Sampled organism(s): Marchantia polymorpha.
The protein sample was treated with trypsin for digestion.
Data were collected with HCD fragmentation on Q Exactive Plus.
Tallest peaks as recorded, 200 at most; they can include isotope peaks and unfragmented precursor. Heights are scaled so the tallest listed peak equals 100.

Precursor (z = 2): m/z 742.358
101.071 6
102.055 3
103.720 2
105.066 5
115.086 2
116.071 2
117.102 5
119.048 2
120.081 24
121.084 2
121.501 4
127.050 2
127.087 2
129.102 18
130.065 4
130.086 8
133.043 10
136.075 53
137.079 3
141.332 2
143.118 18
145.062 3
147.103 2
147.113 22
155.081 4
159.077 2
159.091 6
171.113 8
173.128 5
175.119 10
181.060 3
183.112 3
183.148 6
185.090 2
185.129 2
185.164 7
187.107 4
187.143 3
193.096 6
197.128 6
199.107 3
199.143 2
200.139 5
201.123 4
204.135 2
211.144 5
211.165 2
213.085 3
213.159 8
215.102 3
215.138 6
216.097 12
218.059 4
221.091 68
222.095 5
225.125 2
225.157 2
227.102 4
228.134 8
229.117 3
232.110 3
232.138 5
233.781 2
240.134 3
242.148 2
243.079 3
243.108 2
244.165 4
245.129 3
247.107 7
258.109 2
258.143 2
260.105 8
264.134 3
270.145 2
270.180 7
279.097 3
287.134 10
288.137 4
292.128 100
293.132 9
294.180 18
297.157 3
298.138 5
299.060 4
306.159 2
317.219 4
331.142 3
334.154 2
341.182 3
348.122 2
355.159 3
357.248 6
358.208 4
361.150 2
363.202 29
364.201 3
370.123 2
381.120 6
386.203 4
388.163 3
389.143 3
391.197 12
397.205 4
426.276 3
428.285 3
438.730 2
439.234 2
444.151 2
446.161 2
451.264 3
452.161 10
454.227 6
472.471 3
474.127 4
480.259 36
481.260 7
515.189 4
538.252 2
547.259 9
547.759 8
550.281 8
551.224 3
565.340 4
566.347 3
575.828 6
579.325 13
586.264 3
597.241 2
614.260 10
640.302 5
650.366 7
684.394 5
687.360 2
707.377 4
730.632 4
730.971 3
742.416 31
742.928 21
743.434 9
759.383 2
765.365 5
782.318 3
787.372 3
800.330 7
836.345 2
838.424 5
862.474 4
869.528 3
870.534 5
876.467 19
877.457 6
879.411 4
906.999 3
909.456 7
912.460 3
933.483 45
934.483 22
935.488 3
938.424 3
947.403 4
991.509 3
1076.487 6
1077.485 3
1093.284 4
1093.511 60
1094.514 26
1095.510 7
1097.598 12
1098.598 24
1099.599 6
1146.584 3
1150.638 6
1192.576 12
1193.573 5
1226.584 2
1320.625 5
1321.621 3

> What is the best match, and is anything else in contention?
YGAVC[Carbamidomethyl]GPEAVWFK
How sure: 0.99

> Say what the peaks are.
102.055 = imm(E), 120.081 = imm(F), 121.084 = imm(F) isotope, 127.087 = internal GP-CO, 129.102 = y1-H2O, 130.086 = y1-NH3, 133.043 = imm(C(cam)), 136.075 = imm(Y), 137.079 = imm(Y) isotope, 143.118 = internal AV-CO, 147.113 = y1, 155.081 = internal GP, 159.091 = imm(W), 171.113 = internal AV, 193.096 = a2, 199.107 = internal PE-CO, 218.059 = internal C[Carbamidomethyl]G, 221.091 = b2, 222.095 = b2 isotope, 227.102 = internal PE, 228.134 = internal GAV, 232.110 = internal VC[Carbamidomethyl]-CO, 260.105 = internal VC[Carbamidomethyl], 264.134 = a3, 292.128 = b3, 293.132 = b3 isotope, 294.180 = y2, 298.138 = internal PEA, 306.159 = internal WF-CO, 331.142 = internal AVC[Carbamidomethyl], 334.154 = internal WF, 355.159 = internal GPEA, 363.202 = a4, 388.163 = internal GAVC[Carbamidomethyl], 391.197 = b4, 397.205 = internal PEAV, 438.730 = y7²⁺, 439.234 = y7²⁺ isotope, 444.151 = internal C[Carbamidomethyl]GPE, 480.259 = y3, 481.260 = y3 isotope, 538.252 = y9-H2O²⁺, 547.259 = y9²⁺, 547.759 = y9²⁺ isotope, 551.224 = b5, 579.325 = y4, 650.366 = y5, 876.467 = y7, 933.483 = y8, 934.483 = y8 isotope, 935.488 = y8 2nd isotope, 1076.487 = y9-NH3, 1077.485 = y9-NH3 isotope, 1093.511 = y9, 1094.514 = y9 isotope, 1095.510 = y9 2nd isotope, 1192.576 = y10, 1193.573 = y10 isotope, 1320.625 = y12, 1321.621 = y12 isotope
Probable co-eluting peptide: SGAAVPGFVMPPPVR [z=2] - 145.062 = b2, 175.119 = y1, 216.097 = b3, 287.134 = b4, 386.203 = b5, 565.340 = y5